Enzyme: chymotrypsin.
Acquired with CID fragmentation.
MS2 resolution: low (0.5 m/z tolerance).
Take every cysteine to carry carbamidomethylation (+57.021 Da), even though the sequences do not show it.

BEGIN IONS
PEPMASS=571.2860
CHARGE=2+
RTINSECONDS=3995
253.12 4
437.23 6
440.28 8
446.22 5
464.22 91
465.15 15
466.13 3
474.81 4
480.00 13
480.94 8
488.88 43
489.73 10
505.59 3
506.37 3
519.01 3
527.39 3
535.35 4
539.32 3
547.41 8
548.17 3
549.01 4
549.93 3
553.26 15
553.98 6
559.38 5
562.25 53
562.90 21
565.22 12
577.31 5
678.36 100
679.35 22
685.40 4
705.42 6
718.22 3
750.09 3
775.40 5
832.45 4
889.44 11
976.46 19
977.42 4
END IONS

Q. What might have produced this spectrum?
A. GEHIQLPGGSF
Certainty: 99%

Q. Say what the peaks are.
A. y2 at 253.12 | b4 at 437.23 | y5-H2O at 446.22 | y5 at 464.22 | y5 isotope at 465.15 | b10++ at 488.88 | b5-H2O at 547.41 | y6-H2O at 559.38 | p-H2O++ at 562.25 | b5 at 565.22 | y6 at 577.31 | b6 at 678.36 | b6 isotope at 679.35 | y7 at 705.42 | b7 at 775.40 | b8 at 832.45 | b9 at 889.44 | b10 at 976.46 | b10 isotope at 977.42

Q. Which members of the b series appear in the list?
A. b4, b5, b6, b7, b8, b9 and b10.

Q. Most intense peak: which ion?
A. What appears at m/z 678.36 is b6, namely the first 6 residues (GEHIQL), charge 1+.